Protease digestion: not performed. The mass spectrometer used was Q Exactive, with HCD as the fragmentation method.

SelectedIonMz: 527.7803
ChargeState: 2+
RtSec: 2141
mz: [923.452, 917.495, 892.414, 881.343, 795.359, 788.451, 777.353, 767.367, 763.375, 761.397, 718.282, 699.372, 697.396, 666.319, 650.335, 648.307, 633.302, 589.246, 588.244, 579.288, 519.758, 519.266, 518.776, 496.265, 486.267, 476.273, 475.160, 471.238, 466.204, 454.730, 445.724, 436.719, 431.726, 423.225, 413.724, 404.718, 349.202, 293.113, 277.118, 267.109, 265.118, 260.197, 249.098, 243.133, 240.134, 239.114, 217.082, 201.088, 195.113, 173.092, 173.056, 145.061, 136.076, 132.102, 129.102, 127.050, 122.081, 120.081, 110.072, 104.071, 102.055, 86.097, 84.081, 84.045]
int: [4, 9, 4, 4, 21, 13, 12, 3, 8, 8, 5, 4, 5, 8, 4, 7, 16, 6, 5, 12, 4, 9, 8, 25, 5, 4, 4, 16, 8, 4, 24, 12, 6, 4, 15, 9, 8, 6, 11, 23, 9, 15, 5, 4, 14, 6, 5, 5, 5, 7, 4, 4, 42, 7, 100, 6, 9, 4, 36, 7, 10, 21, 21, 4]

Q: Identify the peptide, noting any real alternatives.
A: HEAQLSEKI
Posterior probability: 99%

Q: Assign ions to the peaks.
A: y1 (132.102); y2 (260.197); y4 (476.273); y7 (788.451); y8 (917.495); b2 (267.109); b4 (466.204); b5 (579.288); b6 (666.319); b7 (795.359); b8 (923.452); b2-H2O (249.098); b6-H2O (648.307); b7-H2O (777.353); a2 (239.114); a7 (767.367); precursor-H2O²⁺ (518.776); precursor-NH3²⁺ (519.266); imm E-H2O (84.045); imm K-NH3 (84.081); imm L/I (86.097); imm E (102.055); imm H (110.072)

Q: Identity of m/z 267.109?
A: For m/z 267.109, the assignment is b2: the first 2 residues (HE), charge 1+.

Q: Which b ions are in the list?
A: b2, b4, b5, b6, b7 and b8.

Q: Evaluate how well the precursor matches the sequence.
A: The calculated m/z equals 527.7800; accordingly, the error equals +0.5 ppm.